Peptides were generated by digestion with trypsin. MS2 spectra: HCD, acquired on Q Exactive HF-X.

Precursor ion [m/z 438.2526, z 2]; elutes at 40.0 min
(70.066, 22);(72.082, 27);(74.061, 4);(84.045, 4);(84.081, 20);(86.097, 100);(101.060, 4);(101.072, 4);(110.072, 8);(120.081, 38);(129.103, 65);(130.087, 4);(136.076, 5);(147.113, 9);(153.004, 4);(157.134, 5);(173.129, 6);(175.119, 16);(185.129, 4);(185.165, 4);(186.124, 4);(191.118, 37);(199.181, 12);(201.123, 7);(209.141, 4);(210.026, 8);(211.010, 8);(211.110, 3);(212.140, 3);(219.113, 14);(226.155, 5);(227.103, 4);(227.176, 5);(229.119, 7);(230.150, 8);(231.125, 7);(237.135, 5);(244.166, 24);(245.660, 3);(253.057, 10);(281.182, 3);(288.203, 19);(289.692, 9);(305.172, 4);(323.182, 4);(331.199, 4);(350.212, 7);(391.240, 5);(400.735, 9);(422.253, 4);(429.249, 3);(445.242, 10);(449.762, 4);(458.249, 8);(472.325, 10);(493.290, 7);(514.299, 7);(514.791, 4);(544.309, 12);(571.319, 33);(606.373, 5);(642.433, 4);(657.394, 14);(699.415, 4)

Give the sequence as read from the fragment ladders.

Since the precursor at m/z 438.2526 has charge 2+, its neutral mass is 874.491 Da.

Take water plus a proton (19.018) as the start and read the y series from the C-terminus:
y1 147.113: +128.095 = K
y2 244.166: +97.053 = P
y3 331.199: +87.033 = S
y4 445.242: +114.043 = N
y5 544.309: +99.067 = V
y6 657.394: +113.085 = L/I
Gap between the last y ion and the whole peptide (MH+): 218.10 = possibly A + F (order not shown)

Partial sequence: <218.10>LVNSPK. Any L could be I.

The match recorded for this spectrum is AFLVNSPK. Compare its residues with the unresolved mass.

AF accounts for the 218.10 gap (calc. 218.106).
Total: 874.491 Da calculated, 874.491 Da from the precursor.

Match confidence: 0.99
Marked peaks: {"Imm-L/I": 86.097, "y1-H2O": 129.103, "Imm-F": 120.081, "a2": 191.118, "Imm-V": 72.082, "y2": 244.166, "Imm-P": 70.066, "Imm-K-NH3": 84.081, "b2": 219.113, "y6": 657.394, "y5": 544.309, "y4": 445.242, "y1": 147.113, "y2-H2O": 226.155, "y3": 331.199, "y1-NH3": 130.087, "precursor-H2O++": 429.249}
Another precursor seems to contribute: GKHVAILLDTKGPEIR (4+), giving y1 175.119, b2 186.124, y2 288.203, b3 323.182, b4 422.253, b5 493.290, y4 514.299, y5 571.319, b6 606.373, y6 699.415